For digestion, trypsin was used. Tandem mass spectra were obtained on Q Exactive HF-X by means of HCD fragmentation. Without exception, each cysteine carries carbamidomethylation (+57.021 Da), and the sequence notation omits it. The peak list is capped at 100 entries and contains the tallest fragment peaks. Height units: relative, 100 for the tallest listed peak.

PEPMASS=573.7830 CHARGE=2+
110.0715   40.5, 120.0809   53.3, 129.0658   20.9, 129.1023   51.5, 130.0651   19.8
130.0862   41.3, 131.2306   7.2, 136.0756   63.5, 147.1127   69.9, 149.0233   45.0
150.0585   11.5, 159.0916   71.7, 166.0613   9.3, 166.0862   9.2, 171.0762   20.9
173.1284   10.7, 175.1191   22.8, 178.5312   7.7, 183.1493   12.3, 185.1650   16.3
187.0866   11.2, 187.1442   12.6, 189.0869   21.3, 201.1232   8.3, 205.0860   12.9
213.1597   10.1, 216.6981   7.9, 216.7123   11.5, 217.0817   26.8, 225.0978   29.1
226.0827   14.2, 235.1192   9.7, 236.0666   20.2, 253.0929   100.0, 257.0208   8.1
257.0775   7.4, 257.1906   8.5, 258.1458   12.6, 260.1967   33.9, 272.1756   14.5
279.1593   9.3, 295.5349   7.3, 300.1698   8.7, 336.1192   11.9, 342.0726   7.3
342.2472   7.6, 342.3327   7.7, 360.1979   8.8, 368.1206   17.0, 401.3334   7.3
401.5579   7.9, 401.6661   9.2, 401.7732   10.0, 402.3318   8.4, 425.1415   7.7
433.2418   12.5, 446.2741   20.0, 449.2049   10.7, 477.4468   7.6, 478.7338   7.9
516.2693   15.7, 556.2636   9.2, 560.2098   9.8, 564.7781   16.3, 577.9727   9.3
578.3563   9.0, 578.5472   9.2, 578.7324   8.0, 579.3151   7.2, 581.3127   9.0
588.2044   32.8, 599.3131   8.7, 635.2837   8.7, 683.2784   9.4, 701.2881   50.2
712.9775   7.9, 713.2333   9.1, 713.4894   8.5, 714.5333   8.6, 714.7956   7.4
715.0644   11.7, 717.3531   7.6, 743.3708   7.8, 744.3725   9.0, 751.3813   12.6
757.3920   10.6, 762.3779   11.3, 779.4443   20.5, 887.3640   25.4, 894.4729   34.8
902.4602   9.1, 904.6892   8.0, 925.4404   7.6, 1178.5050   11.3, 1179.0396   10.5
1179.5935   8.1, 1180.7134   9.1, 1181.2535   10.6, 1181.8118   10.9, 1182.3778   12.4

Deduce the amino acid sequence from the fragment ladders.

The precursor ion at m/z 573.7830 carries charge 2+, so its neutral mass is 1145.551 Da.

y ladder as read from the C-terminus, with water plus a proton (19.018) as the base:
y1 147.1127: +128.0949 = K
y2 260.1967: +113.0840 = L/I
y3 446.2741: +186.0774 = W
y 779.4443: +333.1702 = a gap, not read here
y 894.4729: +115.0286 = D
Beyond the last y ion, up to the whole peptide (MH+): 252.09 = a gap that fits D + H (order open)

Here is the b series, read from the N-terminus and starting from a proton (1.007):
b2 253.0929: +252.0856 = a gap that fits D + H (order open)
b3 368.1206: +115.0277 = D
b4 425.1415: +57.0209 = G
b5 588.2044: +163.0629 = Y
b6 701.2881: +113.0837 = L/I
b7 887.3640: +186.0759 = W
From the final b ion to the whole peptide (MH+ minus water): 241.18 = a gap that fits K + L/I (order open)

These steps get as far as [gap 252.0856]DGYLWLK, leaving the gaps open. I and L are not distinguished.

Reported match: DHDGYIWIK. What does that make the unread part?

- DH: calculated 252.086, observed 252.0856
The whole peptide comes to 1145.551 Da, against 1145.551 measured.

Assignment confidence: near certain, 99%
Peak assignments: {"Imm-H": 110.0715, "y(1)-18": 129.1023, "y(1)-17": 130.0862, "Imm-Y": 136.0756, "y(1)": 147.1127, "Imm-W": 159.0916, "a(2)": 225.0978, "b(2)": 253.0929, "y(2)": 260.1967, "internal IW-28": 272.1756, "internal IW": 300.1698, "internal DGY": 336.1192, "b(3)": 368.1206, "b(4)": 425.1415, "y(3)": 446.2741, "internal DGYI": 449.2049, "y(8)(2+)": 516.2693, "a(5)": 560.2098, "precursor-18(2+)": 564.7781, "b(5)": 588.2044, "b(6)-18": 683.2784, "b(6)": 701.2881, "y(6)": 779.4443, "b(7)": 887.3640, "y(7)": 894.4729}